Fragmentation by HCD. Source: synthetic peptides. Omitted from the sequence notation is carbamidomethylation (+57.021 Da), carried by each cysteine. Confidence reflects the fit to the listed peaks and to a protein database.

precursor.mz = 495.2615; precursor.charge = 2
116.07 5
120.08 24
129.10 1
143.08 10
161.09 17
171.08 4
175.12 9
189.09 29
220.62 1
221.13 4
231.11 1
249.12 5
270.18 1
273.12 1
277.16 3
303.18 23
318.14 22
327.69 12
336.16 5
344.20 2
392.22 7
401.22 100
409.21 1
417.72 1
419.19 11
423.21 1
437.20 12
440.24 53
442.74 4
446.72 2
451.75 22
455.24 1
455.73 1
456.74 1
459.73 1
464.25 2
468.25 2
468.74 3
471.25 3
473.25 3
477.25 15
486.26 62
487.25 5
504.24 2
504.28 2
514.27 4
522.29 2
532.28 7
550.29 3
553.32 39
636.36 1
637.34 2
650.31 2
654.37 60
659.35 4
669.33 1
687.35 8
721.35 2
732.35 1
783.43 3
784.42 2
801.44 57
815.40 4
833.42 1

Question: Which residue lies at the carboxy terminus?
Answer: Arginine [R].

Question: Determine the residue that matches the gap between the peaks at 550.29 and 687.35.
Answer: The step is 137.06; histidine (H) has residue mass 137.06 and matches it.

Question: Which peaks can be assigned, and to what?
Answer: {"401.22": "y6(2+)", "486.26": "p-H2O(2+)", "654.37": "y5", "801.44": "y6", "440.24": "y3", "553.32": "y4", "189.09": "b2", "120.08": "imm(F)", "303.18": "y2", "318.14": "b3-H2O", "451.75": "y7(2+)", "161.09": "a2", "437.20": "b4", "327.69": "y5(2+)", "419.19": "b4-H2O", "175.12": "y1", "687.35": "b6", "392.22": "y6-H2O(2+)", "532.28": "b5-H2O", "249.12": "internal TF", "336.16": "b3", "815.40": "b7", "442.74": "y7-H2O(2+)", "221.13": "internal TF-CO", "171.08": "b2-H2O", "659.35": "a6", "783.43": "y6-H2O", "550.29": "b5", "277.16": "y4(2+)", "784.42": "y6-NH3", "522.29": "a5", "637.34": "y5-NH3", "669.33": "b6-H2O", "231.11": "internal TF-H2O", "423.21": "y3-NH3", "409.21": "a4", "636.36": "y5-H2O"}

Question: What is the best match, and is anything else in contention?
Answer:
- STFTLHQR (prob. 99%)

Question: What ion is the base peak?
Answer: The ion y6(2+) gives the peak at m/z 401.22; it corresponds to the last 6 residues (FTLHQR), charge 2+.

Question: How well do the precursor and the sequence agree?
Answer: The error is -0.6 ppm, given a calculated m/z of 495.2618.

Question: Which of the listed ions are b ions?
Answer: b2, b3, b4, b5, b6 and b7.

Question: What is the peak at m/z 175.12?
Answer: The peak at m/z 175.12 is y1: the last residue (R), charge 1+.